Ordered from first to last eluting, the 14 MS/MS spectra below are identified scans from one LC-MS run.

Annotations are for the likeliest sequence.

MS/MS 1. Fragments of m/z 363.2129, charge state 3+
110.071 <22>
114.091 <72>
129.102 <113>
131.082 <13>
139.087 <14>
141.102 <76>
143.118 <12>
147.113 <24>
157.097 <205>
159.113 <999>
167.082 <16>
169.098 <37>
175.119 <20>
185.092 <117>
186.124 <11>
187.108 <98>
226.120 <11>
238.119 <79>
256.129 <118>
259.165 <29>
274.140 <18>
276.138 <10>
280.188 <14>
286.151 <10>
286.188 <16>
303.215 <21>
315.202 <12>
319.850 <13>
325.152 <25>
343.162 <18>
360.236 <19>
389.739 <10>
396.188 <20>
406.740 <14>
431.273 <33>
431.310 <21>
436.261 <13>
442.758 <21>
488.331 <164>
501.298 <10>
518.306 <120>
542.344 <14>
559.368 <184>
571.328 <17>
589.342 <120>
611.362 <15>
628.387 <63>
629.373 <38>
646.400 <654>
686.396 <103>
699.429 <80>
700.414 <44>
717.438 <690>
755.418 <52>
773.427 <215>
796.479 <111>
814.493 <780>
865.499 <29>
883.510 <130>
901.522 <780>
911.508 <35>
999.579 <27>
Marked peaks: y1 at 147.113, y2 at 303.215, y3 at 431.310, y4 at 488.331, y5 at 559.368, y5²⁺ at 280.188, y6 at 646.400, y7 at 717.438, y8 at 814.493, y9 at 901.522, b2 at 187.108, b3 at 274.140, y1-H2O at 129.102, y2-NH3 at 286.188, y5-NH3 at 542.344, y6-H2O at 628.387, y6-NH3 at 629.373, y7-H2O at 699.429, y7-NH3 at 700.414, y8-H2O at 796.479, y9-H2O at 883.510, b2-H2O at 169.098, b3-H2O at 256.129, a2 at 159.113, internal-SP-CO at 157.097, internal-SP-H2O at 167.082, internal-SP at 185.092, internal-GK at 186.124, internal-SPAS at 343.162
Rank 1: SVSPASAGKRK
Confidence: 0.99
Modified residues: none
Formula: C45H82N16O15
Bond coverage: 9 of 10
Protein's organism: Homo sapiens

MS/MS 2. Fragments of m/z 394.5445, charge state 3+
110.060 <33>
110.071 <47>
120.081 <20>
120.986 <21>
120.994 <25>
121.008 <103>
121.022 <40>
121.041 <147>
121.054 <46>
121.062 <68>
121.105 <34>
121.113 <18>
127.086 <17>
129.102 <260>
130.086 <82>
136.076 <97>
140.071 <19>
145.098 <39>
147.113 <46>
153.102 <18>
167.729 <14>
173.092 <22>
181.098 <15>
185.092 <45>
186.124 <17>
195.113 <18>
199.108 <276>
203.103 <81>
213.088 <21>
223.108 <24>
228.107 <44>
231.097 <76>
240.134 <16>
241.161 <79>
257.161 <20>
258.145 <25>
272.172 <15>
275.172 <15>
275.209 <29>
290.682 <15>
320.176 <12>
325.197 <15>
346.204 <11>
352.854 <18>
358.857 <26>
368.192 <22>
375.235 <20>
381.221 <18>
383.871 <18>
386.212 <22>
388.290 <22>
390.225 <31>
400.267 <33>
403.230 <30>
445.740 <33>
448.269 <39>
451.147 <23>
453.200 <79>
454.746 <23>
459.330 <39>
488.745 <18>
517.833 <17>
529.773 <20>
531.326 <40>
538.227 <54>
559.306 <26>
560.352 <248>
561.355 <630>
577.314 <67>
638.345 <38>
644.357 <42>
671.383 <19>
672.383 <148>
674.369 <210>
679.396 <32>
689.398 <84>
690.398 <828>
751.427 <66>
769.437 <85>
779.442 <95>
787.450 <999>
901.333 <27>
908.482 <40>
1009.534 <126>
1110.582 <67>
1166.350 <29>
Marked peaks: y1 at 147.113, y2 at 275.172, y3 at 403.230, y4 at 531.326, y6 at 779.442, y6²⁺ at 390.225, y7 at 908.482, y7²⁺ at 454.746, y8 at 1009.534, y9 at 1110.582, b2 at 173.092, y1-H2O at 129.102, y1-NH3 at 130.086, y2-H2O at 257.161, y2-NH3 at 258.145, y6-H2O²⁺ at 381.221, y7-H2O²⁺ at 445.740, a2 at 145.098, immonium F at 120.081
Rank 1: ATTETFKQQK
Confidence: 0.90
Modified residues: none
Formula: C51H84N14O18
Bond coverage: 8 of 9
Protein's organism: Homo sapiens

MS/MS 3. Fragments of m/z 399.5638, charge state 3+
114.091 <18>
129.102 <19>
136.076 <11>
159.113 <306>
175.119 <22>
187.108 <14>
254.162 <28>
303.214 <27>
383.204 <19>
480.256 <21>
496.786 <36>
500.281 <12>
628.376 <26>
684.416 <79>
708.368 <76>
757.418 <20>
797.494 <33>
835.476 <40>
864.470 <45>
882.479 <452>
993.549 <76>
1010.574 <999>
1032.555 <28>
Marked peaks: y2 at 303.214, y5 at 628.376, y6 at 757.418, y8 at 1010.574, b2 at 187.108, y1-H2O at 129.102, y8-NH3 at 993.549, y8-H2O²⁺ at 496.786, b9-H2O at 1032.555, a2 at 159.113, internal-PR at 254.162, internal-PRE at 383.204, internal-PREP at 480.256, internal-PREPID at 708.368
Rank 1: SVPREPIDRK
Confidence: 0.90
Modified residues: none
Formula: C51H89N17O16
Bond coverage: 4 of 9
Protein's organism: Homo sapiens

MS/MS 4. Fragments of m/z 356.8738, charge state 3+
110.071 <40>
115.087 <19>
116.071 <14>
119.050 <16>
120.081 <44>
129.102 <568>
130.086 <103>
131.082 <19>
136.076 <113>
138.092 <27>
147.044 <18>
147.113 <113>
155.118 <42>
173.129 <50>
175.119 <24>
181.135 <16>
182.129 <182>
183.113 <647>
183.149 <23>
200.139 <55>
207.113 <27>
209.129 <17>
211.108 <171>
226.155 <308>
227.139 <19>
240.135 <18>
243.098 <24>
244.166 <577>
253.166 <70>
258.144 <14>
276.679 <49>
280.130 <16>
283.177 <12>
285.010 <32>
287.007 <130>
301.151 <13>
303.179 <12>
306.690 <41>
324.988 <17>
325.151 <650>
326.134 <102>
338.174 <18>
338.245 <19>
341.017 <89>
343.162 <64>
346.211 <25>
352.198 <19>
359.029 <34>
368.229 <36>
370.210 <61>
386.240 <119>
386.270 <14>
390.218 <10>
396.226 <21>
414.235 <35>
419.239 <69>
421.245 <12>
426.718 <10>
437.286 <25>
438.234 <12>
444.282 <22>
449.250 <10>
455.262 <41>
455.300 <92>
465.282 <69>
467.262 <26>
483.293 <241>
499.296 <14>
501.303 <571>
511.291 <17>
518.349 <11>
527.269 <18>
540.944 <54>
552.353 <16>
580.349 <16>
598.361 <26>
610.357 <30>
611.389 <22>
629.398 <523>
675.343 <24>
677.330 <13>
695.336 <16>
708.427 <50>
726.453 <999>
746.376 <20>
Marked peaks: y1 at 147.113, y2 at 244.166, y4 at 444.282, y5 at 501.303, y6 at 629.398, y7 at 726.453, y8²⁺ at 421.245, b3 at 343.162, y1-H2O at 129.102, y1-NH3 at 130.086, y2-H2O at 226.155, y2-NH3 at 227.139, y5-H2O at 483.293, y6-H2O at 611.389, y6-NH3²⁺ at 306.690, b2-NH3 at 211.108, b3-H2O at 325.151, b3-NH3 at 326.134, b7-NH3 at 695.336, a2 at 200.139, internal-GSL-H2O at 240.135, internal-GSL at 258.144, internal-PKG at 283.177, internal-PKGS at 370.210, internal-KGSL at 386.240, internal-PKGSLP at 580.349
Rank 1: QVDPKGSLPK
Confidence: 0.99
Modified residues: none
Formula: C47H81N13O15
Bond coverage: 7 of 9
Protein's organism: Homo sapiens

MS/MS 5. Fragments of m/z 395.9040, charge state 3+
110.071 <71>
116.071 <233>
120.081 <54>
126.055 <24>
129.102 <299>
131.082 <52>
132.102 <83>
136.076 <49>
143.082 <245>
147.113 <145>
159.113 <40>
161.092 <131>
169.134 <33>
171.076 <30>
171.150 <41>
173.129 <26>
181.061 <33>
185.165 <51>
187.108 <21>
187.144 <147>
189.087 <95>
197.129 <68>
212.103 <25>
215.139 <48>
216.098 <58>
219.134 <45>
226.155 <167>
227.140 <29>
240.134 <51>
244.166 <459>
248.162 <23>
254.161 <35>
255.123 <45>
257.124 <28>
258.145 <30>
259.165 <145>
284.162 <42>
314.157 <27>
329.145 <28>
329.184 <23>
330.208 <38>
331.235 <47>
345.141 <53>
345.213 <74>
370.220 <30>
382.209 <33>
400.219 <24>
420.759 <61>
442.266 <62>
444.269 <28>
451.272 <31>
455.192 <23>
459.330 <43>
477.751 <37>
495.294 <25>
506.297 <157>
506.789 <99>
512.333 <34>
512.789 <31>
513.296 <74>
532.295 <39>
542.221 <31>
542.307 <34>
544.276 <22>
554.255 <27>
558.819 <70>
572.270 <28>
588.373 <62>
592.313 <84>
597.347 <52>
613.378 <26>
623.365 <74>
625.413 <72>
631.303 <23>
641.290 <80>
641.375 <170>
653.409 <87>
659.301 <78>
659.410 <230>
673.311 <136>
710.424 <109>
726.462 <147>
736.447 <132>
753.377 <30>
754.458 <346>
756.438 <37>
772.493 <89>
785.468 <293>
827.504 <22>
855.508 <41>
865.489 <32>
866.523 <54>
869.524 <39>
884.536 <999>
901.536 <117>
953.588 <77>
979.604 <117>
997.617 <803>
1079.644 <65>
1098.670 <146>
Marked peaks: y1 at 147.113, y2 at 244.166, y3 at 345.213, y7 at 785.468, y8 at 884.536, y9 at 997.617, y10 at 1098.670, b2 at 189.087, y1-H2O at 129.102, y2-H2O at 226.155, y2-NH3 at 227.140, y6-H2O at 653.409, y8-H2O at 866.523, y9-H2O at 979.604, b2-H2O at 171.076, b3-H2O at 284.162, a2 at 161.092, internal-VNR at 370.220
Rank 1: STIVNRGITPK
Confidence: 0.99
Modified residues: none
Formula: C51H92N16O16
Bond coverage: 7 of 10
Protein's organism: Homo sapiens
Probable second peptide in the scan: ASQEIAEKALK (3+, m/z 396.56): y3 at 331.235, y4 at 459.330, y5 at 588.373, y6 at 659.410, y7 at 772.493, y8 at 901.536

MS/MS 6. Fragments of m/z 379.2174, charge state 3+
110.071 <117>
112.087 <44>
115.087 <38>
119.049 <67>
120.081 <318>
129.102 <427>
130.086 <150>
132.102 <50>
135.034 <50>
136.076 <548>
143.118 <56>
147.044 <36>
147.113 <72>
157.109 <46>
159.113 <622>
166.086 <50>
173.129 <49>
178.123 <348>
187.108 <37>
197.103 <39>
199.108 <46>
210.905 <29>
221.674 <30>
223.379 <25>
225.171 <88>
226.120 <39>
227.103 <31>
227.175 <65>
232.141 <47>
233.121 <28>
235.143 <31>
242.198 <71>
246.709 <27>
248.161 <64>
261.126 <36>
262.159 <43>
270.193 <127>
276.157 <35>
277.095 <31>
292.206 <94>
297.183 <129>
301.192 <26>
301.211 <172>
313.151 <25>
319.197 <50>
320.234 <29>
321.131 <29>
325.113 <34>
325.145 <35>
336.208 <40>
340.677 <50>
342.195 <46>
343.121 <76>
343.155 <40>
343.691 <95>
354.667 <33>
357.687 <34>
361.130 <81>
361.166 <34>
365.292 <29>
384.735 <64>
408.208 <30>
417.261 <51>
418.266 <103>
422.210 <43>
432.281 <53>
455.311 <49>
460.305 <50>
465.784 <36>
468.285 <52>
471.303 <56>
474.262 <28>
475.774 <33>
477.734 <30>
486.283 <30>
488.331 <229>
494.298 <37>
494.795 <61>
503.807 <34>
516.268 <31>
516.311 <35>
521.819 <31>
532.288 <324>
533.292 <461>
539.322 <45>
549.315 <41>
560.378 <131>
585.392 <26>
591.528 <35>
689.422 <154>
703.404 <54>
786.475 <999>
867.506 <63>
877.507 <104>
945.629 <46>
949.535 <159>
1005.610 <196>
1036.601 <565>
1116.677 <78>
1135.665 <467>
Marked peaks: y1 at 147.113, y2 at 248.161, y3 at 319.197, y4 at 432.281, y5 at 560.378, y6 at 689.422, y7 at 786.475, y8 at 949.535, b2 at 187.108, y1-H2O at 129.102, y1-NH3 at 130.086, y3-H2O at 301.192, y6-H2O²⁺ at 336.208, y7-H2O²⁺ at 384.735, a2 at 159.113, internal-PEKL at 468.285, internal-PEKLA at 539.322, immonium Y at 136.076
Rank 1: SVYPEKLATK
Confidence: 0.99
Modified residues: none
Formula: C52H86N12O16
Bond coverage: 8 of 9
Protein's organism: Homo sapiens

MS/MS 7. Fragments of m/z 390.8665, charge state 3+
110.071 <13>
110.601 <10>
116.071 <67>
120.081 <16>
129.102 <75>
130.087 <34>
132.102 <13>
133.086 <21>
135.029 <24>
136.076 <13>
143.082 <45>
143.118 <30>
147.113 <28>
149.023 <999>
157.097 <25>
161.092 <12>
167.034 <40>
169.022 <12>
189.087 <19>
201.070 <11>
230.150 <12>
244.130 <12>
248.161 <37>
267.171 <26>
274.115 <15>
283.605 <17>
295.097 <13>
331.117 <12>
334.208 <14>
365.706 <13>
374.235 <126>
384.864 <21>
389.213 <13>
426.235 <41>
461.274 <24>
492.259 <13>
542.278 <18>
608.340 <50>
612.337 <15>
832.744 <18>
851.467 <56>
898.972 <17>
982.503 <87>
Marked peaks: y1 at 147.113, y2 at 248.161, y4 at 461.274, y5 at 608.340, y7 at 851.467, y7²⁺ at 426.235, y8 at 982.503, y9²⁺ at 542.278, b2 at 189.087, y1-H2O at 129.102, y1-NH3 at 130.087, y2-H2O at 230.150, y2-NH3²⁺ at 116.071, a2 at 161.092, precursor-H2O³⁺ at 384.864, immonium F at 120.081
Rank 1: STMDKFNVTK
Confidence: 0.99
Modified residues: none
Formula: C50H83N13O17S
Bond coverage: 7 of 9
Protein's organism: Homo sapiens

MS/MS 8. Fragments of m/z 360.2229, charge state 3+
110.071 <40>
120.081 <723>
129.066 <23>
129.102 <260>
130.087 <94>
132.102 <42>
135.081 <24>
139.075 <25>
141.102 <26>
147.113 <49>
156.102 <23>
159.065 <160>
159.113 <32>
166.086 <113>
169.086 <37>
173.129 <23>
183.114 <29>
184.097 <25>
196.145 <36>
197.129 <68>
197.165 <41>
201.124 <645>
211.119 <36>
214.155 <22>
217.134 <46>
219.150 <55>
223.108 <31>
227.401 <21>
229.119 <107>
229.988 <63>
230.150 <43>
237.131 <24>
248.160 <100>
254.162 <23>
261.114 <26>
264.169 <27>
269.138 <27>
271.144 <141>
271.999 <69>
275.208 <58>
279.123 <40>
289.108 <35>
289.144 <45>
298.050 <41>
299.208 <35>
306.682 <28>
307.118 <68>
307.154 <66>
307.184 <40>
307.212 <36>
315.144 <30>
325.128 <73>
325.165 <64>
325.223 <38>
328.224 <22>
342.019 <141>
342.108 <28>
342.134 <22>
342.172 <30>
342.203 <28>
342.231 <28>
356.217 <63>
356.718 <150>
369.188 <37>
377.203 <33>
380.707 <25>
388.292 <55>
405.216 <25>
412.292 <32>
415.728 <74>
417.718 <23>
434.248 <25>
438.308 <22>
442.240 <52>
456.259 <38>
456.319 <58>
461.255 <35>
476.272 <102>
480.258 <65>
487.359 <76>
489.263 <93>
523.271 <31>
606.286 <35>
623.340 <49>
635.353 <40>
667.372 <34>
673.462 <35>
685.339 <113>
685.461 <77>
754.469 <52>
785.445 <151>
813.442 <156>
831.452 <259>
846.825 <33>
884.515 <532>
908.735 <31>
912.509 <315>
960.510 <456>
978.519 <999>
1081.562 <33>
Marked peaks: y1 at 147.113, y2 at 248.160, y3 at 377.203, y4 at 476.272, y5 at 623.340, b2 at 230.150, b4 at 456.319, y1-H2O at 129.102, y1-NH3 at 130.087, b3-H2O at 325.223, b4-H2O at 438.308, immonium F at 120.081
Rank 1: KTIIFVETK
Confidence: 0.90
Modified residues: none
Formula: C51H87N11O14
Bond coverage: 6 of 8
Protein's organism: Homo sapiens
Probable second peptide in the scan: QIYSVVLKK (3+, m/z 359.89): y2 at 275.208, y3 at 388.292, b3 at 405.216, y4 at 487.359, y6 at 673.462

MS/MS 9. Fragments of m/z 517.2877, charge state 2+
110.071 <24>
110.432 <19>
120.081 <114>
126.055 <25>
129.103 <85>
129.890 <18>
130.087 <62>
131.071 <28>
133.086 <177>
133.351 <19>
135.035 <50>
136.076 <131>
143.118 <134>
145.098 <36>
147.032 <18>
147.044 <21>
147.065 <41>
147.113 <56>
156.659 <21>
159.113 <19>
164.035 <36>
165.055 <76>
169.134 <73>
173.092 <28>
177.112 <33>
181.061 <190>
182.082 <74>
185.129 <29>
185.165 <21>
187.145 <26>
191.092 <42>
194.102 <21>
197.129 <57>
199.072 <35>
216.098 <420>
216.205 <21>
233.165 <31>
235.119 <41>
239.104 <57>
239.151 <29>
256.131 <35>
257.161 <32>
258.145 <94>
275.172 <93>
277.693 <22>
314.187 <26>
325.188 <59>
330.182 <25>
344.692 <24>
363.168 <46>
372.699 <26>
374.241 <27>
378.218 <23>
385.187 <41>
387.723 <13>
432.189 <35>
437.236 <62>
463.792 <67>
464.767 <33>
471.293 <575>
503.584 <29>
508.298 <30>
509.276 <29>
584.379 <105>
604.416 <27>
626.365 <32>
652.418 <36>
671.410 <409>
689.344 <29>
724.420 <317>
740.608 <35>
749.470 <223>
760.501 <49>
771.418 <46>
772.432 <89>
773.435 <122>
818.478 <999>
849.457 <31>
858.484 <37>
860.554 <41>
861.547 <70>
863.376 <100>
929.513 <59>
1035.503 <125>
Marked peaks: y1 at 147.113, y2 at 275.172, y3 at 374.241, y4 at 471.293, y5 at 584.379, y6 at 671.410, y7 at 818.478, b2 at 216.098, b3 at 363.168, y1-H2O at 129.103, y1-NH3 at 130.087, y2-H2O at 257.161, y2-NH3 at 258.145, y8-NH3 at 929.513, y8-H2O²⁺ at 464.767, b2-NH3 at 199.072, b4-H2O at 432.189, internal-PV-CO at 169.134, internal-PV at 197.129, internal-PVQ at 325.188, immonium F at 120.081
Rank 1: SQFSLPVQK
Confidence: 0.99
Modified residues: none
Formula: C47H76N12O14
Bond coverage: 7 of 8
Protein's organism: Homo sapiens

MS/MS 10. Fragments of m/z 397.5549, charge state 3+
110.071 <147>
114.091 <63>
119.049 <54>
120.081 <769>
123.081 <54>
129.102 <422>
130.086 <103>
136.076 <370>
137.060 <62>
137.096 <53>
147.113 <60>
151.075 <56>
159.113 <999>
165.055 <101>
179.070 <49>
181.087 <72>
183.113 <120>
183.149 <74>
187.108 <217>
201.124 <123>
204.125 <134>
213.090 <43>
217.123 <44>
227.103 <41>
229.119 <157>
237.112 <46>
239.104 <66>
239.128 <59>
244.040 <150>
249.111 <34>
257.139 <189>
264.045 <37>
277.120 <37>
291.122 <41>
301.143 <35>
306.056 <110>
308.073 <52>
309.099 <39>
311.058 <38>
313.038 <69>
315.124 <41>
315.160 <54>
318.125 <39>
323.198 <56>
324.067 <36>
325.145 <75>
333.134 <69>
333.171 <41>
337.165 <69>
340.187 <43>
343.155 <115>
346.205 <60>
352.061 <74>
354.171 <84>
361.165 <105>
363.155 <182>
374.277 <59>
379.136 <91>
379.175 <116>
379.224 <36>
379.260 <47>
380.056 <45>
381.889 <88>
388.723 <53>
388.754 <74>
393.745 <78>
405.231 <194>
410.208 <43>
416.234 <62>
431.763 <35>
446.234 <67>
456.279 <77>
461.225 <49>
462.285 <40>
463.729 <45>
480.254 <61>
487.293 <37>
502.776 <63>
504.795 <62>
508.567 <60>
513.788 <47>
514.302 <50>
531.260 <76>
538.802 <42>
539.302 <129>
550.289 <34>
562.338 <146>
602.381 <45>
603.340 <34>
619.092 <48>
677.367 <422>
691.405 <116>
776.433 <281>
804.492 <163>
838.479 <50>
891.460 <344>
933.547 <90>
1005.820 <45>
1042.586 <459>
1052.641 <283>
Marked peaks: y1 at 147.113, y3 at 374.277, y5 at 562.338, y6 at 677.367, y7 at 776.433, y7²⁺ at 388.723, y8 at 891.460, y8²⁺ at 446.234, y9²⁺ at 502.776, b2 at 187.108, y1-H2O at 129.102, y1-NH3 at 130.086, a2 at 159.113, internal-GMKV at 416.234
Rank 1: SVLDVDGMKVK
Confidence: 0.99
Modified residues: none
Formula: C51H91N13O17S
Bond coverage: 7 of 10
Protein's organism: Homo sapiens

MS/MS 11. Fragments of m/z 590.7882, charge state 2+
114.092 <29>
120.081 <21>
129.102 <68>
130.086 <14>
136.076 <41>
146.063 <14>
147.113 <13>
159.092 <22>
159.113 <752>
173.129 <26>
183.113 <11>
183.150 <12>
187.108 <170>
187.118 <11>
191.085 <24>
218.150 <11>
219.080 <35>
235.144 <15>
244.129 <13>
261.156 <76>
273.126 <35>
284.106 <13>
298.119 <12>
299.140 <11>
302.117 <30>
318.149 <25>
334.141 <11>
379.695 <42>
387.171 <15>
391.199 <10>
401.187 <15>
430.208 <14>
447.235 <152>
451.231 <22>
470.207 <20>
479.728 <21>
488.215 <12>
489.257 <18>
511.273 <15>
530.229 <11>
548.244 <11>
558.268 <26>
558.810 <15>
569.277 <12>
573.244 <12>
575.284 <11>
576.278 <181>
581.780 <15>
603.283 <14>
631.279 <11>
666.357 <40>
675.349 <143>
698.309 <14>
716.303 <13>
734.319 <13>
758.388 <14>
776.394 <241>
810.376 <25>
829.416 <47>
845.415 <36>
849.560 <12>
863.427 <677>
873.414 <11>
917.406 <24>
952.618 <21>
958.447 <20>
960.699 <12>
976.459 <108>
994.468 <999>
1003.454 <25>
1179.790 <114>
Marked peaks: y1 at 147.113, y2 at 261.156, y3 at 447.235, y4 at 576.278, y5 at 675.349, y6 at 776.394, y7 at 863.427, y8 at 994.468, b2 at 187.108, b3 at 318.149, y1-H2O at 129.102, y1-NH3 at 130.086, y2-NH3 at 244.129, y3-NH3 at 430.208, y4-H2O at 558.268, y6-H2O at 758.388, y6-H2O²⁺ at 379.695, y7-H2O at 845.415, y8-H2O at 976.459, b4-H2O at 387.171, b5-H2O at 488.215, a2 at 159.113, precursor-H2O²⁺ at 581.780, internal-MS-CO at 191.085, internal-MS at 219.080, immonium W at 159.092
Rank 1: SVMSTVEWNK
Confidence: 0.99
Modified residues: none
Formula: C51H81N13O17S
Bond coverage: 8 of 9
Protein's organism: Homo sapiens

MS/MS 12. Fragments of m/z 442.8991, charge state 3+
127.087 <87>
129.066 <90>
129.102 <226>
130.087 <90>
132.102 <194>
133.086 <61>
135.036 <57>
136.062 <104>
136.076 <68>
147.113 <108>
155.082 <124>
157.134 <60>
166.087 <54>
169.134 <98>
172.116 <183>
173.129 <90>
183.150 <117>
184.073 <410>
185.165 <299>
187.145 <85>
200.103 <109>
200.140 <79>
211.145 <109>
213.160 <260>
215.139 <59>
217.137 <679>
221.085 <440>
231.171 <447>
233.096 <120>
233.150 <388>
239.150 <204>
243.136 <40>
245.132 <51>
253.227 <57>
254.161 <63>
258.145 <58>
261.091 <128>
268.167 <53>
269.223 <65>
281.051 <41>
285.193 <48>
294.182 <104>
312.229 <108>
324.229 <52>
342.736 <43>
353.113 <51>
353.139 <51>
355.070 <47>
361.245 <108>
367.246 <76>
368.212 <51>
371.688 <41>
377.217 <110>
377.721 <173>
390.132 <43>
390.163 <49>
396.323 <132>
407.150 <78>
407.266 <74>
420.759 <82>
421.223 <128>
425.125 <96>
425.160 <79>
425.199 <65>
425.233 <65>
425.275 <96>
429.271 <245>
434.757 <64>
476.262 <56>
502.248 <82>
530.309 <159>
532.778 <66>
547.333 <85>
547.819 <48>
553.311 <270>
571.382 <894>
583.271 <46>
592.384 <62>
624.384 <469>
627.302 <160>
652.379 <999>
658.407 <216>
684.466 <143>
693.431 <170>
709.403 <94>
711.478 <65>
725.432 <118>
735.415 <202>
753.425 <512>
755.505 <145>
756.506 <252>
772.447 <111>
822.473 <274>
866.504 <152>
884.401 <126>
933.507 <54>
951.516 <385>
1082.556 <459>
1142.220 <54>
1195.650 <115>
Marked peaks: y1 at 147.113, y2 at 294.182, y3 at 407.266, y5 at 592.384, y6 at 693.431, y7 at 822.473, y8 at 951.516, y8²⁺ at 476.262, y9 at 1082.556, y10 at 1195.650, b2 at 245.132, y1-H2O at 129.102, y1-NH3 at 130.087, y8-H2O at 933.507, y9-H2O²⁺ at 532.778, a2 at 217.137
Rank 1: MIMEETGKIFK
Confidence: 0.99
Modified residues: none
Formula: C59H99N13O17S2
Bond coverage: 9 of 10
Protein's organism: Homo sapiens
Probable second peptide in the scan: GAALPLLTK (2+, m/z 442.29): b2 at 129.066, b3 at 200.103, y3 at 361.245, y5 at 571.382, y6 at 684.466, y7 at 755.505

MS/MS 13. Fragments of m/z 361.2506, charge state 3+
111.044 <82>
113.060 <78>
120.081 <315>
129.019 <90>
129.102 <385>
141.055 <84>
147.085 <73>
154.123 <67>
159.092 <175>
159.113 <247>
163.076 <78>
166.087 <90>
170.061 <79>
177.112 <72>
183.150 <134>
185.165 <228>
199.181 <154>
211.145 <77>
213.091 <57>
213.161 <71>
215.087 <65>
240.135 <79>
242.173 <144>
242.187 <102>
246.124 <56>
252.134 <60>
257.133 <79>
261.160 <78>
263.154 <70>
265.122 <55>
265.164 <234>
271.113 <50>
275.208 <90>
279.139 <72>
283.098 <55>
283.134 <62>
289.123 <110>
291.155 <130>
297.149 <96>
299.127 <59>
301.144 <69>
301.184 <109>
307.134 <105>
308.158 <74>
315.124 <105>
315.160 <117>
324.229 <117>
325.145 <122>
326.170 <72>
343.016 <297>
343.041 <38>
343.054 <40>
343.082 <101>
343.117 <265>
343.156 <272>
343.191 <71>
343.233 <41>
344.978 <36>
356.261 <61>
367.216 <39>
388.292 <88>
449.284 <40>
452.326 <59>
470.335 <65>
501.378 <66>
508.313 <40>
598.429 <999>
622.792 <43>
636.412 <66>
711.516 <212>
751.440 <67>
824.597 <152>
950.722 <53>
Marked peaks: y2 at 275.208, y3 at 388.292, y4 at 501.378, y5 at 598.429, y6 at 711.516, y6²⁺ at 356.261, y7 at 824.597, y1-H2O at 129.102, b3-H2O at 240.135, internal-ILP at 324.229, internal-PILK at 452.326
Rank 1: ASVILPILKK
Confidence: 0.99
Modified residues: none
Formula: C52H96N12O12
Bond coverage: 6 of 9
Protein's organism: Homo sapiens

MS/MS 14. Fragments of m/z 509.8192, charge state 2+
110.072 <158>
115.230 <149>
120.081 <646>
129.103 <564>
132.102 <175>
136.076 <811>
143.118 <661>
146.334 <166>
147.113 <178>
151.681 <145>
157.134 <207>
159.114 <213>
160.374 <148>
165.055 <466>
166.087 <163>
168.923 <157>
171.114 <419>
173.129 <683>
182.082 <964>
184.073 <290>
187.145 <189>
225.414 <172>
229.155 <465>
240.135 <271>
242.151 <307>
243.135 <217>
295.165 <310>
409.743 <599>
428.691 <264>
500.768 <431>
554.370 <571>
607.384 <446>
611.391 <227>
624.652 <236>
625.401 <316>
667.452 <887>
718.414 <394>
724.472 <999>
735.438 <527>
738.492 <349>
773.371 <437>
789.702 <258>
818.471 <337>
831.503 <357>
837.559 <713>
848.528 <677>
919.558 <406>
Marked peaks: y1 at 182.082, y2 at 295.165, y5 at 607.384, y6 at 735.438, y7 at 848.528, y8 at 919.558, b2 at 171.114, b6 at 611.391, b7 at 724.472, b8 at 837.559, y6-NH3 at 718.414, y7-NH3 at 831.503, a2 at 143.118, internal-LQ at 242.151, immonium Y at 136.076
Rank 1: VALQKALLY
Confidence: 0.99
Modified residues: none
Formula: C49H83N11O12
Bond coverage: 7 of 8
Protein's organism: Homo sapiens

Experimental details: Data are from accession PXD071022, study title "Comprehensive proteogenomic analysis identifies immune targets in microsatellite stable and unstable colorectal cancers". Source organism: Homo sapiens. Sample details: material: primary tumor tissue (colon); clinical group: colorectal adenocarcinoma; extract: HLA class I peptides (W6/32 immunoprecipitation). Protease digestion: not performed. Which instrument? Orbitrap Ascend.